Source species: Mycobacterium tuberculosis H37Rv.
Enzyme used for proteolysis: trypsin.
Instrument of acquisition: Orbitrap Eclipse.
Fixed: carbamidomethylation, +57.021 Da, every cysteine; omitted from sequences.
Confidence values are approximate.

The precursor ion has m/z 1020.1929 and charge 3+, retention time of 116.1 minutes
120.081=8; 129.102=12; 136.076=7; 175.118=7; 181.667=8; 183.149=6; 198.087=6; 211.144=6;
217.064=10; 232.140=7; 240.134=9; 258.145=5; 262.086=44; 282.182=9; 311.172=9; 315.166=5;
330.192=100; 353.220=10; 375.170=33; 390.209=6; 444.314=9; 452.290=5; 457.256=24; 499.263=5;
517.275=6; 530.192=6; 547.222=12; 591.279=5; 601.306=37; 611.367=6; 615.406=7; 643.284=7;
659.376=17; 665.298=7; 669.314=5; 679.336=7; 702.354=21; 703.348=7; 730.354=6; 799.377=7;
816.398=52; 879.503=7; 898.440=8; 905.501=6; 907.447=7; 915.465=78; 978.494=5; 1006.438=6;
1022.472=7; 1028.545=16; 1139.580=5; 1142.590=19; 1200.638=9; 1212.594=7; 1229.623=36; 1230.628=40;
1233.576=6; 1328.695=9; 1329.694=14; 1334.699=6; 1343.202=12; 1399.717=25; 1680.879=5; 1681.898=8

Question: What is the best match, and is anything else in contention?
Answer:
1. M[Oxidation]NLGDLTNFVEKPLAAVSNIVNTPNSAGR (99%)

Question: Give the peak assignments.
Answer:
120.08	imm. F
175.12	y_1
183.15	int(PL-CO)
198.09	b_2-CH4SO
211.14	int(PL)
232.14	y_2
240.13	int(EK-H2O)
258.15	int(EK)
262.09	b_2
282.18	int(PLA)
311.17	b_3-CH4SO
315.17	int(SNI)
353.22	int(PLAA)
375.17	b_3
390.21	y_4
452.29	int(PLAAV)
530.19	b_5-NH3
547.22	b_5
601.31	y_6
643.28	b_6-NH3
702.35	y_7
799.38	y_8-NH3
816.40	y_8
898.44	y_9-NH3
915.47	y_9
1022.47	b_9
1028.55	y_10
1142.59	y_11
1212.59	y_12-NH3
1229.62	y_12
1230.63	y_12 13C
1328.70	y_13
1329.69	y_13 13C
1399.72	y_14

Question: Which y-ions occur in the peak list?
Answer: y1, y2, y4, y6, y7, y8, y9, y10, y11, y12, y13 and y14.

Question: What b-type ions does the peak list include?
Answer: b2, b3, b5 and b9.

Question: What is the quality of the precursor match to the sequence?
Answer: The calculated m/z comes out at 1020.1924, for an error of +0.5 ppm.

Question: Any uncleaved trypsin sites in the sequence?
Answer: No site was missed.